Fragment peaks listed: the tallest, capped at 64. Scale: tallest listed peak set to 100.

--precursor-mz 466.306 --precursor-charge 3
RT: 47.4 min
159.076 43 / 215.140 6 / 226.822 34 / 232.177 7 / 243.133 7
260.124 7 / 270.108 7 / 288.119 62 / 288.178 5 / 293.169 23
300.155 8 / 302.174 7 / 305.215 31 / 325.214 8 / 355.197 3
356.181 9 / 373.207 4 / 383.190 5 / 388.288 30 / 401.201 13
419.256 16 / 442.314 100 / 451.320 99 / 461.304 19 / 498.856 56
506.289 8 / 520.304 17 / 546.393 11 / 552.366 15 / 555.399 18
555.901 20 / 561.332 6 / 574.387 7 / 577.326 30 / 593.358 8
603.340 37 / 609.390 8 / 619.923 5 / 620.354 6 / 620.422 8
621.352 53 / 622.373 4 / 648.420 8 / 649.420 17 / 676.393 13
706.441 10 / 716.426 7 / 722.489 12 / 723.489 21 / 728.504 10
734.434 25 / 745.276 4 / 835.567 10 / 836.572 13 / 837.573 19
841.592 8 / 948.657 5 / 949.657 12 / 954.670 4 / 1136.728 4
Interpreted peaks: [(451.320, "y1 +K(+304.21)"), (442.314, "y2(2+) +K(+304.21)"), (498.856, "y3(2+) +L"), (555.399, "y4(2+) +L"), (619.923, "y5(2+) +E"), (159.076, "b2 +TG"), (288.119, "b3 +E"), (401.201, "b4 +L"), (270.108, "b3-18"), (383.190, "b4-18"), (260.124, "a3"), (373.207, "a4"), (300.155, "GEL internal"), (305.215, "tag ion"), (555.901, "y4(2+) M+1")]
Top hit: TGELLK(+304.21)K(+304.21) (50%); or TGEILK(+304.21)K(+304.21) (50%)
The sequence fits with Ile and with Leu.
Observed mass: 1395.896 Da

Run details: The peptides come from proteins digested with trypsin. Note that the instrument was Orbitrap Fusion Lumos.